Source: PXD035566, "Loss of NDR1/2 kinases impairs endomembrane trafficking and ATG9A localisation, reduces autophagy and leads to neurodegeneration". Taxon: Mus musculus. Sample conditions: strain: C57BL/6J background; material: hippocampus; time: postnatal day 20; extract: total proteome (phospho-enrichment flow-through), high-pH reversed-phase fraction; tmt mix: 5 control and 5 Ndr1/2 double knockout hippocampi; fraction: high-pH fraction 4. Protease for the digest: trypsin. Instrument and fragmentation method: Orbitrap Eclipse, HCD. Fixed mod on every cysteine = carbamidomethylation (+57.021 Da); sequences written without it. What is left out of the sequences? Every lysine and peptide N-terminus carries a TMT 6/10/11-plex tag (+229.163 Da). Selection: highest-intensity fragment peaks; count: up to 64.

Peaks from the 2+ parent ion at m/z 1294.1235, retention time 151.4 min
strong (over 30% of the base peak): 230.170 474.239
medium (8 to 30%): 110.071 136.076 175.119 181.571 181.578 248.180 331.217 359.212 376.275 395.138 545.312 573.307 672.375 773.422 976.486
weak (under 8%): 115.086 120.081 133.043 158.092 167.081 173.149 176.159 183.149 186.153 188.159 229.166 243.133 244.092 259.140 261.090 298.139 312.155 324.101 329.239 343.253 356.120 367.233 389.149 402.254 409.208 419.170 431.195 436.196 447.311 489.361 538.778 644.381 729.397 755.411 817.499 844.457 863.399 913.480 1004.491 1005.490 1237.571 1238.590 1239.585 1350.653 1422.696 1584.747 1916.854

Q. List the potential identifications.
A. EDVVTACYALMELGIQECTR
Conf.: very high

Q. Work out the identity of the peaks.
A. 474.239 is b2, 230.170 is intact tag, 573.307 is b3, 672.375 is b4, 175.119 is y1, 359.212 is b1, 331.217 is a1, 395.138 is internal ACY, 976.486 is y8, 136.076 is imm(Y), 773.422 is b5, 545.312 is a3, 436.196 is y3, 755.411 is b5-H2O, 133.043 is imm(C(cam)), 1239.585 is b9 13C, 1005.490 is b7 13C, 1004.491 is b7, 259.140 is y2-NH3, 1238.590 is b9, 844.457 is b6, 863.399 is y7, 644.381 is a4, 324.101 is internal CY, 419.170 is y3-NH3, 431.195 is internal MELG, 261.090 is internal ME, 158.092 is y1-NH3, 243.133 is internal EL

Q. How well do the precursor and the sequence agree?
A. From the calculated m/z, 1294.1238, an error of -0.2 ppm follows.